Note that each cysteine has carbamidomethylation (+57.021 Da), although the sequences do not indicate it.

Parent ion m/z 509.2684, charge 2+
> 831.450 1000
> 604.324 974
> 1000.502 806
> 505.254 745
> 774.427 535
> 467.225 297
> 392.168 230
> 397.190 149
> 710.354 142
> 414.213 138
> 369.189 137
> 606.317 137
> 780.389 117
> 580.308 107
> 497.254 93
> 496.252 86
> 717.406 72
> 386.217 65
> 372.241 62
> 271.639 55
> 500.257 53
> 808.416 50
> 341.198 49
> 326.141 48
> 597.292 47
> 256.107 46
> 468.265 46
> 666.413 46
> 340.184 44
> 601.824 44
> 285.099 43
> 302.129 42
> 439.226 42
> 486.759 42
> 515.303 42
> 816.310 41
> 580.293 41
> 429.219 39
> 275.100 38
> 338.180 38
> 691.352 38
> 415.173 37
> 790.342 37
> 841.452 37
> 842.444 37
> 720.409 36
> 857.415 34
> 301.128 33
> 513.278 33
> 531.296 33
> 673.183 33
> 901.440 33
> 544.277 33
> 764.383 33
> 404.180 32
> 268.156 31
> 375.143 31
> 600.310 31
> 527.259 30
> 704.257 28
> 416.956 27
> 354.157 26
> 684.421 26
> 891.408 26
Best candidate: WGGLVICGR (confidence 99%)
PTMs: only the fixed ones; Formula: C45H72N14O11S; Precursor error: -0.3 ppm; Intensity explained: 51%; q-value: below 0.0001; Species: Flavobacterium johnsoniae; Neutral mass: 1016.522 Da
Assigned peaks: b3 301.13; y3-NH3 375.14; a4 386.22; y3 392.17; b4 414.21; prec-H2O++ 500.26; y4 505.25; b5 513.28; y5 604.32; y6 717.41; y7 774.43; y8 831.45

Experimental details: The sample derives from Flavobacterium johnsoniae. Conditions of this sample: medium: CYE medium. Protein cleavage by trypsin. Instrument: timsTOF Pro.